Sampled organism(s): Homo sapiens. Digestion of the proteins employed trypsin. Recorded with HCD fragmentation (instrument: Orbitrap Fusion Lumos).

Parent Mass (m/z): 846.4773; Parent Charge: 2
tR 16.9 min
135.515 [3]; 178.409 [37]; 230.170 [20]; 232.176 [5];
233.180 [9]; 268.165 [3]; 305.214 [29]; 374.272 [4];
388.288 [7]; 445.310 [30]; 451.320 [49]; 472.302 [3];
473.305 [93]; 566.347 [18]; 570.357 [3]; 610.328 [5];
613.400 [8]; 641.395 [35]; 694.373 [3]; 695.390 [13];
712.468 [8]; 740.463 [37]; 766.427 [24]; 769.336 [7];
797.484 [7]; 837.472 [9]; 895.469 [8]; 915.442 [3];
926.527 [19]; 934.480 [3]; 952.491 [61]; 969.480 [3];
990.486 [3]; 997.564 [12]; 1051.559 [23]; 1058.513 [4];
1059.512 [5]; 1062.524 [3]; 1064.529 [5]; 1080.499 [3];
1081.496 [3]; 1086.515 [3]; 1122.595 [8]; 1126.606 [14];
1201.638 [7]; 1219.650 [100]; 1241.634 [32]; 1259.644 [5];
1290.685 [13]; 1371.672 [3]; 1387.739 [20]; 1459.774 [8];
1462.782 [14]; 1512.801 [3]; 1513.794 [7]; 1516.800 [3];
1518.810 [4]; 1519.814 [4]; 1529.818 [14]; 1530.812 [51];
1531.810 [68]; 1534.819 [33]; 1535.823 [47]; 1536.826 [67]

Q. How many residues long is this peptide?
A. Peptide length = 11 residues.

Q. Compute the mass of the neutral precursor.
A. A neutral mass of 1690.940 Da follows from (m/z − 1.00728) × 2.

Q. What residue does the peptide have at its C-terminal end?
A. Lysine (K).

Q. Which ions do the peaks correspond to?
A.
451.320,y1+ +K[TMTpro]
566.347,y2+ +D
695.390,y3+ +E
766.427,y4+ +A
895.469,y5+ +E
952.491,y6+ +G
1051.559,y7+ +V
1122.595,y8+ +A
1219.650,y9+ +P
610.328,y9++
1290.685,y10+ +A
473.305,b2+ +[TMTpro]-PA
570.357,b3+ +P
641.395,b4+ +A
740.463,b5+ +V
797.484,b6+ +G
926.527,b7+ +E
997.564,b8+ +A
1126.606,b9+ +E
1241.634,b10+ +D
934.480,y6-H2O+
1201.638,y9-H2O+
374.272,a1+
445.310,a2+
613.400,a4+
712.468,a5+
837.472,parent-H2O++
268.165,int PAV
305.214,tag ion

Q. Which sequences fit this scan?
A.
- [TMTpro]-PAPAVGEAEDK[TMTpro]: 0.99

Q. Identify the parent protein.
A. Y-box-binding protein 3 (YBX3, P16989), residues 301 to 311.

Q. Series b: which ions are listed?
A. b2, b3, b4, b5, b6, b7, b8, b9 and b10.

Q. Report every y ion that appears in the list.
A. y1, y2, y3, y4, y5, y6, y7, y8, y9 and y10.

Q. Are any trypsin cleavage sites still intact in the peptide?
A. The peptide contains none.